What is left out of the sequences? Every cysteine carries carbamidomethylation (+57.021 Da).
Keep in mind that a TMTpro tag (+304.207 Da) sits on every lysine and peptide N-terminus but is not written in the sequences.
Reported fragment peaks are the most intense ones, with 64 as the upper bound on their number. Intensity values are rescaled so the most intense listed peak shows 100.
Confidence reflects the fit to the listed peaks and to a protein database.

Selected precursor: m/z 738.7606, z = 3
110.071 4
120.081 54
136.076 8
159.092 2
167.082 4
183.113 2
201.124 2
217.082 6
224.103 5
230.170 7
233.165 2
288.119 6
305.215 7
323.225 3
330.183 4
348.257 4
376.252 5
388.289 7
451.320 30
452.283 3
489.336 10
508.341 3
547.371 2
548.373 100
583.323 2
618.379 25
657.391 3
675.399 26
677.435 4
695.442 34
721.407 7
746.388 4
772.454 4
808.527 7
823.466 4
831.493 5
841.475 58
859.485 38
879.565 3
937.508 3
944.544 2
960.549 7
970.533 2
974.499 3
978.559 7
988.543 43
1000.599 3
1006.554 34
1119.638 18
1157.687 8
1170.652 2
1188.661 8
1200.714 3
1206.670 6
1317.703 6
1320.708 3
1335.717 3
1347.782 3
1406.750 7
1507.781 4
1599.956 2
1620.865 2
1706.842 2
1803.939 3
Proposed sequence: ALEGPSFLSEAIFPK
ID confidence: very strong
PTMs: only the fixed ones
Chemical formula: C92[13C]14H166N18[15N]4O28
Calculated mass: 2213.2593 Da
Precursor mass error: +0.3 ppm
Protein match: N-acetylated alpha-linked acidic dipeptidase-like 2 (Naaladl2, A0A8I6ACN8)
Organism: Rattus norvegicus
Peak identities: 548.373 -> y2, 841.475 -> b6-H2O, 120.081 -> imm(F), 988.543 -> b7-H2O, 859.485 -> b6, 1006.554 -> b7, 695.442 -> y3, 451.320 -> y1, 675.399 -> b4, 618.379 -> b3, 1119.638 -> b8, 489.336 -> b2, 1188.661 -> b9-H2O, 305.215 -> intact tag, 978.559 -> a7, 1406.750 -> b11, 808.527 -> y4, 1206.670 -> b9, 1317.703 -> b10-H2O, 217.082 -> internal SE, 288.119 -> internal SEA, 376.252 -> b1, 831.493 -> a6, 348.257 -> a1, 772.454 -> b5, 677.435 -> y3-H2O, 879.565 -> y5, 1335.717 -> b10, 657.391 -> b4-H2O, 201.124 -> internal LS, 183.113 -> internal LS-H2O

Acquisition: Sample organism: Rattus norvegicus. The sample: material: hippocampus; time: young adult (8 weeks old at start); tmt mix: ethanol gavage and water gavage rats; fraction: 11. The proteins had been digested by trypsin. Analysis was carried out on Q Exactive HF.